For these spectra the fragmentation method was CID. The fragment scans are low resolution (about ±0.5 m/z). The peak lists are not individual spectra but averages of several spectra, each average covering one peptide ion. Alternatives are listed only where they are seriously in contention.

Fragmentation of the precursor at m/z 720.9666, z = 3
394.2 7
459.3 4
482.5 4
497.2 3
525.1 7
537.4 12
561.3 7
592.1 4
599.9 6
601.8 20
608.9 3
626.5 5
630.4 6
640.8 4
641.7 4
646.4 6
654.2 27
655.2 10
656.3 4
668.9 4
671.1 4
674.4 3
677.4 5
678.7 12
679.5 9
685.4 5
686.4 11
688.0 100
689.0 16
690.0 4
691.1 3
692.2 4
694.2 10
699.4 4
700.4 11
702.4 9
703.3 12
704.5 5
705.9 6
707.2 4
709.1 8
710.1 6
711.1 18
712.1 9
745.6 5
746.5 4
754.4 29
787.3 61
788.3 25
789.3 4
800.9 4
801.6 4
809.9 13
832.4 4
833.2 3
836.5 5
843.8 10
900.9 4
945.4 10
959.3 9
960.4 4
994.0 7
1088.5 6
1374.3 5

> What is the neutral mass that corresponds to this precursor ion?
Neutral mass: 2159.878 Da; formula: (m/z − 1.00728) × 3.

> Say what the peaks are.
394.2 -> y7^2+ | 525.1 -> b4 | 537.4 -> b9^2+ | 561.3 -> y5 | 601.8 -> b10^2+ | 608.9 -> y11^2+ | 630.4 -> b11^2+ | 654.2 -> b5 | 655.2 -> b5 M+1 | 677.4 -> y12^2+ | 678.7 -> b12-H2O^2+ | 688.0 -> b12^2+ | 705.9 -> y13^2+ | 754.4 -> y14^2+ | 787.3 -> y7 | 788.3 -> y7 M+1 | 800.9 -> b14^2+ | 809.9 -> y15-H2O^2+ | 836.5 -> b15^2+ | 900.9 -> b16^2+ | 945.4 -> b8 | 959.3 -> y9 | 960.4 -> y9 M+1 | 994.0 -> b18^2+ | 1088.5 -> y10

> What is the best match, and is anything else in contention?
1) Q[Gln->pyro-Glu]EFHEPGHQEGDPEAEADR, very high

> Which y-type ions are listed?
y5, y7, y9, y10, y11, y12, y13 and y14.

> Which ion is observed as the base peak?
At m/z 688.0 the ion is b12^2+, which denotes the first 12 residues (QEFHEPGHQEGD), charge 2+.

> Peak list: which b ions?
b4, b5, b8, b9, b10, b11, b12, b14, b15, b16 and b18.